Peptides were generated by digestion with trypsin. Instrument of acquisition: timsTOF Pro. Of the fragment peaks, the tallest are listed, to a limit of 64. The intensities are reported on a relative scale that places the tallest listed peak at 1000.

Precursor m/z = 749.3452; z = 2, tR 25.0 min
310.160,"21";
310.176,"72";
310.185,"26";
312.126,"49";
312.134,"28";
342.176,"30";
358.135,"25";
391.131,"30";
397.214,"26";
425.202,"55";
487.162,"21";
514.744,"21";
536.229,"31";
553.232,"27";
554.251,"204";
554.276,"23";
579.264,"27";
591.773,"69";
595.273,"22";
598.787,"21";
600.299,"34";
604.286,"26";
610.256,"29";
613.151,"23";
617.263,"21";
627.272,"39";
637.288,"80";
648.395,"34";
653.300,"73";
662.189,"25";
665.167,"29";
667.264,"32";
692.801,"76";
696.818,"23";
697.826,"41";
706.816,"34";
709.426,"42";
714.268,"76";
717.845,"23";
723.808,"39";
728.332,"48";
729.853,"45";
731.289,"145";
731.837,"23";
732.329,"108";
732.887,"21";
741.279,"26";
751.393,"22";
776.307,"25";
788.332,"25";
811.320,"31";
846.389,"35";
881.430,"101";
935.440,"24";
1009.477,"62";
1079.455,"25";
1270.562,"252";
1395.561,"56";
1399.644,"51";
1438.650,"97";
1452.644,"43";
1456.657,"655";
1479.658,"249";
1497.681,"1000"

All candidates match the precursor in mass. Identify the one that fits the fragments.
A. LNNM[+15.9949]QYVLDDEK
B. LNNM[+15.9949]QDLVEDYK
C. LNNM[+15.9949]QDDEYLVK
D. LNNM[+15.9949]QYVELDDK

LNNM[+15.9949]QDLVEDYK, labeled B. How many b and y ions match? 6 for A, 9 for B, 6 for C and 6 for D.

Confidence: almost certain, 99%
Peaks accounted for:
| m/z | ion |
|---|---|
| 310.18 | y2 |
| 342.18 | b3 |
| 425.20 | y3 |
| 536.23 | y4-H2O |
| 554.25 | y4 |
| 617.26 | b5 |
| 627.27 | y10-NH3²⁺ |
| 692.80 | y11²⁺ |
| 881.43 | y7 |
| 1009.48 | y8 |
| 1270.56 | y10 |
| 1497.68 | prec |